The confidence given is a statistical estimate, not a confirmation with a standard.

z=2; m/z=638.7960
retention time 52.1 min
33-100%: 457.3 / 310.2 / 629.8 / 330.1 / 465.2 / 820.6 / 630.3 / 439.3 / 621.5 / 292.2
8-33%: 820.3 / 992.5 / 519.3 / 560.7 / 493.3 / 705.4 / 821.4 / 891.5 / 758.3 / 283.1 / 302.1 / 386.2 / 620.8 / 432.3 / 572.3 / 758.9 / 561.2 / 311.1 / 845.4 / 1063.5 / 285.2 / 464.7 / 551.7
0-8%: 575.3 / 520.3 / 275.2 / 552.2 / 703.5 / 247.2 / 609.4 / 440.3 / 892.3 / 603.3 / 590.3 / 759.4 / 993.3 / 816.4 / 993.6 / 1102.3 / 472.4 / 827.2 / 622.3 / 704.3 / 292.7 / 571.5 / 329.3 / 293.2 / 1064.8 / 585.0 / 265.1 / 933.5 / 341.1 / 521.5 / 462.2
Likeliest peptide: GVQTADWSDAAR, probability 0.99
Monoisotopic mass: 1275.5844 Da; Explained intensity: 41%; Backbone bonds with an ion: 7 of 11; Protein's organism: Prymnesium parvum; Observed mass: 1275.577 Da
Annotation:
285.2: b3
386.2: b4
432.3: y4
439.3: b5-H2O
457.3: b5
519.3: y5
520.3: y5+i
560.7: y10^2
572.3: b6
629.8: precursor-H2O^2
705.4: y6
758.3: b7
820.3: y7
845.4: b8
891.5: y8
892.3: y8+i
992.5: y9
993.3: y9+i

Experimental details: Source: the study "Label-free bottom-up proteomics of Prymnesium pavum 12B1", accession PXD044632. Species sampled: Prymnesium parvum. The proteins had been digested by trypsin. Instrument used: Orbitrap Fusion. Fragmentation used: CID. Fragment m/z values are accurate only to about 0.5.